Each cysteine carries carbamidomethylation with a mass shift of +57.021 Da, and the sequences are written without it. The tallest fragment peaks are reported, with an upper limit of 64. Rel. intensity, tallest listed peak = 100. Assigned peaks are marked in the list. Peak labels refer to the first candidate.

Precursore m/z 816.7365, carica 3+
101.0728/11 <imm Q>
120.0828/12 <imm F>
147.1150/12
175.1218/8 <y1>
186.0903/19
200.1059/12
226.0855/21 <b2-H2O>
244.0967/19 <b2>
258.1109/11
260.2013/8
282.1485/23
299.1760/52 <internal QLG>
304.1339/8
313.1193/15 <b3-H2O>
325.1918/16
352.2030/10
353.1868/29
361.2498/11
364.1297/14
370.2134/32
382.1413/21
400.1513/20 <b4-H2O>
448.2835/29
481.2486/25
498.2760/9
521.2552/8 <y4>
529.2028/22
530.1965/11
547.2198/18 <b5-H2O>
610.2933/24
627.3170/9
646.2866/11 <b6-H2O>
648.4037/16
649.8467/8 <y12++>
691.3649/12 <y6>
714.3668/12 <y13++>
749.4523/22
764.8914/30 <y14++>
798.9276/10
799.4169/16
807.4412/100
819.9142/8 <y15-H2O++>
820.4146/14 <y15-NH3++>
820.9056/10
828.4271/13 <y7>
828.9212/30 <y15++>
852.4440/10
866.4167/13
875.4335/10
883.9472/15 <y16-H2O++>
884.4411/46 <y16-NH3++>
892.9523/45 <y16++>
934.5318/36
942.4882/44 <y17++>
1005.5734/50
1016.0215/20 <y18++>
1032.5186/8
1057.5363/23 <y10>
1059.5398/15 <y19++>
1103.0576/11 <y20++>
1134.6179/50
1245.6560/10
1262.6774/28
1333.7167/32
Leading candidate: ENSSFVQQTEQLGTAHAVM[+15.9949]QAR (confidence 99%)
PTMs: oxidation on M19
Chemical formula: C101H162N32O37S
Theoretical neutral mass: 2447.1499 Da
Bonds covered: 14 of 21
Protein: Bifunctional protein GlmU (glmU, A0A1D2LGS4)
Location: 66-87
Measured neutral mass: 2447.188 Da
Order not shown by the fragments: E1-N2, Q11-L12, G13-A15, A17-V18, M19-A21

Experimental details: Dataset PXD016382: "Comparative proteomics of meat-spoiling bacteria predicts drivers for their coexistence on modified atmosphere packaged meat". Sample details: material: bacterial cells; medium: meat simulation medium; time: exponential growth phase. Proteolysis: trypsin. Spectra from Q Exactive HF-X, fragmentation method HCD.